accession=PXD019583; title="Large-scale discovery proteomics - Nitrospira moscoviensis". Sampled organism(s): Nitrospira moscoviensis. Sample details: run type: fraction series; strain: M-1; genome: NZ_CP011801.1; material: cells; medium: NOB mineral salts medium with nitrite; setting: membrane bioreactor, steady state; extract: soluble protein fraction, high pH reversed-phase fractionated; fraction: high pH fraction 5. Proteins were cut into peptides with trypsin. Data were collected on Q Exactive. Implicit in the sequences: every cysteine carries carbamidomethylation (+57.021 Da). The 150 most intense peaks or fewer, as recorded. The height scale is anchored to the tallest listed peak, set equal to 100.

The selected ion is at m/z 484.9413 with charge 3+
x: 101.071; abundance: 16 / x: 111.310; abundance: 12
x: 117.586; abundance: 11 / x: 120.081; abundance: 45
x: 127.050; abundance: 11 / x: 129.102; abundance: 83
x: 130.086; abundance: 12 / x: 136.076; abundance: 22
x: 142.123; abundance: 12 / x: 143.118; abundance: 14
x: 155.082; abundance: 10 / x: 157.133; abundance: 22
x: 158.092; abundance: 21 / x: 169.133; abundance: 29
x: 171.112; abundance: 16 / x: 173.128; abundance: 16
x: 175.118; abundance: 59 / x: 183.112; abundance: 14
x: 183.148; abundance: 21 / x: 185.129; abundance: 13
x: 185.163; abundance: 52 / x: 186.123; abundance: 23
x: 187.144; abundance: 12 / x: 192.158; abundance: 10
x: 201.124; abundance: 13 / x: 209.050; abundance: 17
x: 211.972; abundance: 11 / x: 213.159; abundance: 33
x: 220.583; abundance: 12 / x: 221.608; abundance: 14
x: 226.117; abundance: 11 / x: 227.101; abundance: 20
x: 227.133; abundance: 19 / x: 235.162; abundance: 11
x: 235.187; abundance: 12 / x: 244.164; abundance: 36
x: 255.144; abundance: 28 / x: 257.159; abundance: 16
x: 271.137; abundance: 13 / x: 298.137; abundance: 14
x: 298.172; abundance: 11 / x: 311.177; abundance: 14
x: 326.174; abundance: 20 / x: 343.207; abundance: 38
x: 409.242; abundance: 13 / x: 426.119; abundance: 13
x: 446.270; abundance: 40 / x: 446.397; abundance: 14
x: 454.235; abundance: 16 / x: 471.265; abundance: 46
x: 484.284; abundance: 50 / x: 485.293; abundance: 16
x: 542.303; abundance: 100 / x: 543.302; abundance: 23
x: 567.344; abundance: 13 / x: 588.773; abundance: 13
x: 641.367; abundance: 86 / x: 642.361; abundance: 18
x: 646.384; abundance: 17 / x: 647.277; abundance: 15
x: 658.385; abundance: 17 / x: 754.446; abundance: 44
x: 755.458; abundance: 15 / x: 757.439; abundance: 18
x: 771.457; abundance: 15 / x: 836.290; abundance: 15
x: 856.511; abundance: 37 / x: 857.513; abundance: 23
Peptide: VGNIDTVIVAQAPR
Probability correct: 99%
Not ruled out: -
Formula: C63H109N19O20
Calculated mass: 1451.8096 Da
Intensity explained: 37%
Protein match: 2-C-methyl-D-erythritol 2,4-cyclodiphosphate synthase (ispF, A0A0K2GFY9)
Protein positions: 91-104
Protein's organism: Nitrospira moscoviensis
Neutral mass: 1451.802 Da
Fragment matches:
ion	m/z
immonium Q	101.071
a2	129.102
y1-NH3	158.092
y1	175.118
y2-NH3	255.144
b3	271.137
y3-NH3	326.174
y3	343.207
y4-NH3	454.235
y4	471.265
y5	542.303
y5 isotope	543.302
y6	641.367
y7	754.446